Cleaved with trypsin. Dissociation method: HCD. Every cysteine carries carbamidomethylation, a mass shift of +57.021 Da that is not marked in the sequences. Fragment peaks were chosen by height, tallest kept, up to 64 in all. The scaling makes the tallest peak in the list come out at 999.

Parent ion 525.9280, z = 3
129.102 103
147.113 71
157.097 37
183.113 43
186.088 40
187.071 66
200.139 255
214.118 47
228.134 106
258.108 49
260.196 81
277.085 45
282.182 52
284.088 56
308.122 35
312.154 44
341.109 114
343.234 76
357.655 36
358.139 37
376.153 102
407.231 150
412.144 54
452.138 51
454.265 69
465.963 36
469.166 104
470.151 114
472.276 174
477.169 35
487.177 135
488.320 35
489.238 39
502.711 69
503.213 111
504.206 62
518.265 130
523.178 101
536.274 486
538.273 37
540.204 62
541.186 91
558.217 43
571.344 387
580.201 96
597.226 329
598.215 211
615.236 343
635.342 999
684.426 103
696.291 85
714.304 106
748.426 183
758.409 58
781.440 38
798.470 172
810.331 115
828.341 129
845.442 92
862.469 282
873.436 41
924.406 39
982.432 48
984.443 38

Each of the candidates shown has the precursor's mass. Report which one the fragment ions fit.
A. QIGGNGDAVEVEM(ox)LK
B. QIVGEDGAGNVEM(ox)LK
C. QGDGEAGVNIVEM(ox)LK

(C)

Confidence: very high
Fragment assignments: [(129.102, "y1-H2O"), (147.113, "y1"), (157.097, "int GV"), (186.088, "b2"), (187.071, "int GE"), (200.139, "int NI-CO"), (214.118, "int VN"), (228.134, "int NI"), (258.108, "int GEA"), (260.196, "y2"), (277.085, "int EM(ox)"), (284.088, "b3-NH3"), (341.109, "b4-NH3"), (343.234, "y3-CH4SO"), (358.139, "b4"), (376.153, "int VEM(ox)"), (407.231, "y3"), (469.166, "b5-H2O"), (470.151, "b5-NH3"), (472.276, "y4-CH4SO"), (487.177, "b5"), (489.238, "int IVEM(ox)"), (518.265, "y4-H2O"), (536.274, "y4"), (540.204, "b6-H2O"), (541.186, "b6-NH3"), (558.217, "b6"), (571.344, "y5-CH4SO"), (597.226, "b7-H2O"), (598.215, "b7-NH3"), (615.236, "b7"), (635.342, "y5"), (684.426, "y6-CH4SO"), (696.291, "b8-H2O"), (714.304, "b8"), (748.426, "y6"), (798.470, "y7-CH4SO"), (810.331, "b9-H2O"), (828.341, "b9"), (845.442, "y7-NH3"), (862.469, "y7"), (924.406, "b10-NH3")]